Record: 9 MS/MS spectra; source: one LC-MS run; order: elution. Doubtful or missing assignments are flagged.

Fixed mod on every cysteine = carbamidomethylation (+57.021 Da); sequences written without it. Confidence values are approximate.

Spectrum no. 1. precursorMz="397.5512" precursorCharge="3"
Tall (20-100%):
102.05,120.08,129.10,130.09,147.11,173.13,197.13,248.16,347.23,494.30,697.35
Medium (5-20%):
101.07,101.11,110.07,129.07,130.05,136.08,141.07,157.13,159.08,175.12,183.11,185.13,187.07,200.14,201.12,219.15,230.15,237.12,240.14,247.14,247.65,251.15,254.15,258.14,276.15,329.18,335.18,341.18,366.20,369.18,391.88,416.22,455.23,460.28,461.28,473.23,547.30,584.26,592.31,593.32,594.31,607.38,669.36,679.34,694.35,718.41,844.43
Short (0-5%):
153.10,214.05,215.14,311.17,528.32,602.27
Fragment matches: 147.11 -> y_1 | 248.16 -> y_2 | 347.23 -> y_3 | 494.30 -> y_4 | 247.65 -> y_4 2+ | 607.38 -> y_5 | 718.41 -> y_6 | 200.14 -> b_2 | 329.18 -> b_3 | 416.22 -> b_4 | 473.23 -> b_5 | 237.12 -> b_5 2+ | 584.26 -> b_6 | 697.35 -> b_7 | 129.10 -> y_1-H2O | 130.09 -> y_1-NH3 | 230.15 -> y_2-H2O | 183.11 -> b_2-NH3 | 311.17 -> b_3-H2O | 455.23 -> b_5-H2O | 679.34 -> b_7-H2O | 101.11 -> a_1 | 669.36 -> a_7 | 391.88 -> prec-NH3 3+ | 173.13 -> VT-CO internal | 201.12 -> VT internal | 219.15 -> FV-CO internal | 247.14 -> FV internal | 369.18 -> SGE[Dehydrated]L internal | 461.28 -> LFVT internal | 102.05 -> imm. E | 120.08 -> imm. F
Proposed sequence: KAESGE[Dehydrated]LFVTK
Reliability: 0.90
Backbone bonds with an ion: 9 of 10

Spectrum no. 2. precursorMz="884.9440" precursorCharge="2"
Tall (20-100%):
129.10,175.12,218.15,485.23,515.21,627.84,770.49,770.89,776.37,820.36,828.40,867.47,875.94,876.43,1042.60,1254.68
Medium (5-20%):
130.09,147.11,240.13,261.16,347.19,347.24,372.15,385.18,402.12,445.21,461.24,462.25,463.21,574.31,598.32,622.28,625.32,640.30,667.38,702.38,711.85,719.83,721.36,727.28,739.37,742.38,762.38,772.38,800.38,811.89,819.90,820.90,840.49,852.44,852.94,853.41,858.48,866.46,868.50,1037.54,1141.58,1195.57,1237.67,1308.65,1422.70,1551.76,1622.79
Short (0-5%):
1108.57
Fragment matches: 147.11 -> y_1 | 218.15 -> y_2 | 347.19 -> y_3 | 461.24 -> y_4 | 574.31 -> y_5 | 702.38 -> y_7 | 858.48 -> y_8 | 1042.60 -> y_10 | 1254.68 -> y_12 | 627.84 -> y_12 2+ | 742.38 -> y_14 2+ | 770.89 -> y_15 2+ | 828.40 -> y_16 2+ | 515.21 -> b_5 | 727.28 -> b_7 | 1195.57 -> b_12 | 1308.65 -> b_13 | 1422.70 -> b_14 | 711.85 -> b_14 2+ | 1551.76 -> b_15 | 776.37 -> b_15 2+ | 1622.79 -> b_16 | 811.89 -> b_16 2+ | 129.10 -> y_1-H2O | 130.09 -> y_1-NH3 | 1237.67 -> y_12-NH3 | 762.38 -> y_15-NH3 2+ | 875.94 -> prec-H2O 2+ | 876.43 -> prec-NH3 2+ | 402.12 -> N[Deamidated]GND internal
Proposed sequence: IN[Deamidated]GNDPDAIRGALNEAK
Reliability: 0.99
Backbone bonds with an ion: 12 of 16

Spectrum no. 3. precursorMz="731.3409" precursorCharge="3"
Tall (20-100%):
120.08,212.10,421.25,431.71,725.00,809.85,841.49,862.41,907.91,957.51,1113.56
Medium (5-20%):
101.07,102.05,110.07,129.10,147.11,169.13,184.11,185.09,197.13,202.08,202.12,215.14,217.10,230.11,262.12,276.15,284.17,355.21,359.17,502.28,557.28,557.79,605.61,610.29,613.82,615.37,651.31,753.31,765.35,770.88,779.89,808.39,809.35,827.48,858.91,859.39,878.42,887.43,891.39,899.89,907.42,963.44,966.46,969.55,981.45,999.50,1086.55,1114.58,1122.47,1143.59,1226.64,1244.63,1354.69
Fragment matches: 147.11 -> y_1 | 276.15 -> y_2 | 891.39 -> y_8 | 1122.47 -> y_10 | 809.35 -> y_14 2+ | 907.42 -> y_16 2+ | 230.11 -> b_2 | 129.10 -> y_1-H2O | 212.10 -> b_2-H2O | 359.17 -> b_3-H2O | 101.07 -> a_1 | 202.12 -> a_2 | 725.00 -> prec-NH3 3+ | 102.05 -> imm. E | 110.07 -> imm. H | 120.08 -> imm. F | 809.85 -> y_14 2+ isotope | 907.91 -> y_16 2+ isotope
Proposed sequence: QTFPVLNMHCAGCANNVEK at M+2
Reliability: 0.50
Alternative assignments: QTFPVLN[Deamidated]MHCAGCANNVEK at M+1, 0.40
The extra dalton could be deamidation or an isotope peak.

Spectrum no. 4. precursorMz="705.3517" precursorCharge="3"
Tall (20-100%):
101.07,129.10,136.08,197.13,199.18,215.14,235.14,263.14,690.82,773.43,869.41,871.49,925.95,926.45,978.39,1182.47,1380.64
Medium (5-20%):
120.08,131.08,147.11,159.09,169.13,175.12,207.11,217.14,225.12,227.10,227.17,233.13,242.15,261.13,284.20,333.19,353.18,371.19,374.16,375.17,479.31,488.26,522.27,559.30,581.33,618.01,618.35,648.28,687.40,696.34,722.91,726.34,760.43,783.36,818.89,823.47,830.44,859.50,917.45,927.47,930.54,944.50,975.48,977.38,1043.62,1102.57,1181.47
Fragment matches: 147.11 -> y_1 | 333.19 -> y_2 | 696.34 -> y_5 | 1380.64 -> y_11 | 690.82 -> y_11 2+ | 726.34 -> y_12 2+ | 783.36 -> y_13 2+ | 818.89 -> y_14 2+ | 869.41 -> y_15 2+ | 925.95 -> y_16 2+ | 975.48 -> y_17 2+ | 263.14 -> b_2 | 830.44 -> b_8 | 129.10 -> y_1-H2O | 917.45 -> y_16-NH3 2+ | 235.14 -> a_2 | 120.08 -> imm. F | 136.08 -> imm. Y | 159.09 -> imm. W | 926.45 -> y_16 2+ isotope
Proposed sequence: YVLTANAPETKDNDFTWK at M+1
Reliability: 0.99
Backbone bonds with an ion: 11 of 17

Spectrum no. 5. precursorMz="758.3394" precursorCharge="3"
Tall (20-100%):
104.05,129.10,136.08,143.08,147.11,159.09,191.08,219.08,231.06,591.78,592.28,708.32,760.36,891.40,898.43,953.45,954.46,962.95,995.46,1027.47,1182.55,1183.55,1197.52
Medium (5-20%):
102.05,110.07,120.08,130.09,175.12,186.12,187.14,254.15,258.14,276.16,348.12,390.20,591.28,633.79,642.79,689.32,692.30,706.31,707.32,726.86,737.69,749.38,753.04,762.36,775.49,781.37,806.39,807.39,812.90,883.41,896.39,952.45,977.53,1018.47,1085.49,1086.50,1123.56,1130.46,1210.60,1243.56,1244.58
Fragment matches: 147.11 -> y_1 | 276.16 -> y_2 | 781.37 -> y_6 | 896.39 -> y_7 | 995.46 -> y_8 | 1123.56 -> y_9 | 1210.60 -> y_10 | 812.90 -> y_13 2+ | 898.43 -> y_15 2+ | 962.95 -> y_16 2+ | 1027.47 -> y_17 2+ | 219.08 -> b_2 | 348.12 -> b_3 | 129.10 -> y_1-H2O | 130.09 -> y_1-NH3 | 258.14 -> y_2-H2O | 954.46 -> y_16-NH3 2+ | 1018.47 -> y_17-H2O 2+ | 191.08 -> a_2 | 102.05 -> imm. E | 104.05 -> imm. M | 136.08 -> imm. Y | 159.09 -> imm. W
Proposed sequence: SMEEGNWDLSKVDYNEVEK at M+1
Reliability: 0.99
Backbone bonds with an ion: 11 of 18 | Species: Bacteroides intestinalis

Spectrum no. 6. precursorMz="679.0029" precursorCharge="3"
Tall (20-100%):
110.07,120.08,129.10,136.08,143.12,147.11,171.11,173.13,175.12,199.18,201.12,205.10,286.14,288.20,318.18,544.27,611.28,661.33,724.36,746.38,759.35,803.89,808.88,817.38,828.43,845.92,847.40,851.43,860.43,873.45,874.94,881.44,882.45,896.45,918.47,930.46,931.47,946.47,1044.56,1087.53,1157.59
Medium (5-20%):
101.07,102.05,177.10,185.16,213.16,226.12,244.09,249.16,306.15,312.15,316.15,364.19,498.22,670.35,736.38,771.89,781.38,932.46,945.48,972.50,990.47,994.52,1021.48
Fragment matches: 175.12 -> y_1 | 990.47 -> y_8 | 1087.53 -> y_9 | 544.27 -> y_9 2+ | 808.88 -> y_14 2+ | 847.40 -> b_7 | 946.47 -> b_8 | 918.47 -> a_8 | 102.05 -> imm. E
Proposed sequence: LRM[Oxidation]EVDSVPEELDEISR at M+2
Reliability: 0.50

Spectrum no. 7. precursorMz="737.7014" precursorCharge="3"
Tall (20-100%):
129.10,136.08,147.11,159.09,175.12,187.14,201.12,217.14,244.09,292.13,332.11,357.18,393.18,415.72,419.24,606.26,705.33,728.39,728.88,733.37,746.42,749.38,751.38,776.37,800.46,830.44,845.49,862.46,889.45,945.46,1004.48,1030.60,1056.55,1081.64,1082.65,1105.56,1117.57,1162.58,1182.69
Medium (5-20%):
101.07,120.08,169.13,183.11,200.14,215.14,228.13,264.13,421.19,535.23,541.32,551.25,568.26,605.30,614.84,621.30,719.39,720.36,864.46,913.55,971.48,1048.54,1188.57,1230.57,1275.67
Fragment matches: 175.12 -> y_1 | 830.44 -> y_8 | 415.72 -> y_8 2+ | 945.46 -> y_9 | 1188.57 -> y_11 | 551.25 -> b_5 | 751.38 -> b_7 | 864.46 -> b_8 | 621.30 -> y_12-H2O 2+ | 159.09 -> imm. W
Proposed sequence: EHNAVSIISAGWDPGSDSIVR at M+1
Reliability: 0.90
Backbone bonds with an ion: 7 of 20

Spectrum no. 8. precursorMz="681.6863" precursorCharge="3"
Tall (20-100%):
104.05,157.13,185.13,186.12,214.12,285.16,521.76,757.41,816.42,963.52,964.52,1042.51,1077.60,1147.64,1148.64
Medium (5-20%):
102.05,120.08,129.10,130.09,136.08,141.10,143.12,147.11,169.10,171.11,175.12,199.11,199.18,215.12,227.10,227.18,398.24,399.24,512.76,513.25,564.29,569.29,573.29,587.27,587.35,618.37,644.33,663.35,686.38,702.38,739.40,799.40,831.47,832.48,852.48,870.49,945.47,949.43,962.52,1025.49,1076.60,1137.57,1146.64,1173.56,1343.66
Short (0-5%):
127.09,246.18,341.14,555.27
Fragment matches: 175.12 -> y_1 | 587.35 -> y_5 | 702.38 -> y_6 | 816.42 -> y_7 | 945.47 -> y_8 | 1042.51 -> y_9 | 521.76 -> y_9 2+ | 1173.56 -> y_10 | 1343.66 -> y_12 | 185.13 -> b_2 | 757.41 -> b_8 | 870.49 -> b_9 | 799.40 -> y_7-NH3 | 1025.49 -> y_9-NH3 | 512.76 -> y_9-H2O 2+ | 513.25 -> y_9-NH3 2+ | 569.29 -> b_6-H2O | 739.40 -> b_8-H2O | 852.48 -> b_9-H2O | 157.13 -> a_2 | 143.12 -> LG-CO internal | 171.11 -> LG internal | 199.11 -> PE-CO internal | 199.18 -> II-CO internal | 227.10 -> PE internal | 227.18 -> II internal | 341.14 -> PEN internal | 102.05 -> imm. E | 104.05 -> imm. M
Proposed sequence: AIIDSSLGIMPENN[Deamidated]GEIIR
Reliability: 0.99
Backbone bonds with an ion: 10 of 18 | Species: Bacteroides intestinalis

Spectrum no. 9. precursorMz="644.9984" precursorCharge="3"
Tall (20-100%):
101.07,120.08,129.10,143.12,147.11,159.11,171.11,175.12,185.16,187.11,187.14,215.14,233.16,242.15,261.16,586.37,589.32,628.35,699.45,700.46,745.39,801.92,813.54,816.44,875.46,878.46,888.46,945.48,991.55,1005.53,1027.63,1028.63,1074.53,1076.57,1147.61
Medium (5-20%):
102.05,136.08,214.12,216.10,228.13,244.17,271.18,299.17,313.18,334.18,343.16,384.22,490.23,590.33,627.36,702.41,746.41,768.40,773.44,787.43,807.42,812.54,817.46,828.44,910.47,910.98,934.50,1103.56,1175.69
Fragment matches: 147.11 -> y_1 | 589.32 -> y_5 | 702.41 -> y_6 | 773.44 -> y_7 | 171.11 -> b_2 | 242.15 -> b_3 | 313.18 -> b_4 | 384.22 -> b_5 | 129.10 -> y_1-H2O | 143.12 -> a_2 | 101.07 -> imm. Q | 102.05 -> imm. E
Proposed sequence: AVAAAVAEMSQEAIAELEK at M+2
Reliability: 0.90
Backbone bonds with an ion: 8 of 18

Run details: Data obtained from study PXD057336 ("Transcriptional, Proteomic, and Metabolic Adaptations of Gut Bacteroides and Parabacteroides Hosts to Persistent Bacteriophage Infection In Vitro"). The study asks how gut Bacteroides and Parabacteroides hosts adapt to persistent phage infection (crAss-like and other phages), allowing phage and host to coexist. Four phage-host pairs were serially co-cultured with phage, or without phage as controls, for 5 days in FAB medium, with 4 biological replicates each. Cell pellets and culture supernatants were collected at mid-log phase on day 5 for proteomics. Digested with trypsin. Acquisition details: instrument Orbitrap Exploris 480, fragmentation HCD.